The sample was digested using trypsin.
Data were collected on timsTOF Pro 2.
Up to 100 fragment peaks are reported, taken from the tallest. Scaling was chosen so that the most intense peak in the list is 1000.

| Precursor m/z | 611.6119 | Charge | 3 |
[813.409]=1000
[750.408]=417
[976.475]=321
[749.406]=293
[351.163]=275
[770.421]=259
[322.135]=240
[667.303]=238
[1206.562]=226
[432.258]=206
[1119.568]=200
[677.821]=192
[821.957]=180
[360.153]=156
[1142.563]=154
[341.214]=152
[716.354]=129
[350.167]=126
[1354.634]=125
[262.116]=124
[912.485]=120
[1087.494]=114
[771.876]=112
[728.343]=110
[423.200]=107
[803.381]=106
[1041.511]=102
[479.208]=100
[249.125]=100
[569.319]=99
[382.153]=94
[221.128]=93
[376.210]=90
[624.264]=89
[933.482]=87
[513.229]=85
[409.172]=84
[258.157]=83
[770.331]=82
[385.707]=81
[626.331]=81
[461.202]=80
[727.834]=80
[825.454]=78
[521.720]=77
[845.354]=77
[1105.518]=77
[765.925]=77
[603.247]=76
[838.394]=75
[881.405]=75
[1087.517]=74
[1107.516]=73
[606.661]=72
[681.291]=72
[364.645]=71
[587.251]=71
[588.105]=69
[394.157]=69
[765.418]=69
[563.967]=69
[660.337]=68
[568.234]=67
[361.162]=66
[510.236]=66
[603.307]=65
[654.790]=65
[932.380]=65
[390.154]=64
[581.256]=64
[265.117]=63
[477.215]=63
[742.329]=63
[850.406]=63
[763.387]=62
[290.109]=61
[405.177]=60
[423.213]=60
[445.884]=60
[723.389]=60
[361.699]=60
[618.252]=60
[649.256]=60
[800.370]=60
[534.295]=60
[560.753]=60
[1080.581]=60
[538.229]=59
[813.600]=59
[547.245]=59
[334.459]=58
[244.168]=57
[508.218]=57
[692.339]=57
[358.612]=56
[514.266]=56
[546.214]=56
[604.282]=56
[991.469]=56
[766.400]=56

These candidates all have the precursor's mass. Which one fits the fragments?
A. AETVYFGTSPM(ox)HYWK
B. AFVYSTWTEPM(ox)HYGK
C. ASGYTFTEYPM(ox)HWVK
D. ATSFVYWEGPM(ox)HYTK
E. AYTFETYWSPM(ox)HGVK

Answer: C
Matched ions (b and y): 1 for A, 1 for B, 9 for C, 1 for D and 1 for E.

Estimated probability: 0.99
Fragment matches: 432.258 is y3 | 569.319 is y4 | 716.354 is y5 | 813.409 is y6 | 976.475 is y7 | 1105.518 is y8 | 1206.562 is y9 | 727.834 is y11++ | 881.405 is y14++ | 350.167 is y5-NH3++ | 749.406 is y6-CH4SO | 1041.511 is y8-CH4SO | 1087.494 is y8-H2O | 1142.563 is y9-CH4SO | 800.370 is y12-H2O++ | 382.153 is internal PM(ox)H | 409.172 is internal SGYT | 423.213 is internal HWV | 568.234 is internal PM(ox)HW | 667.303 is internal PM(ox)HWV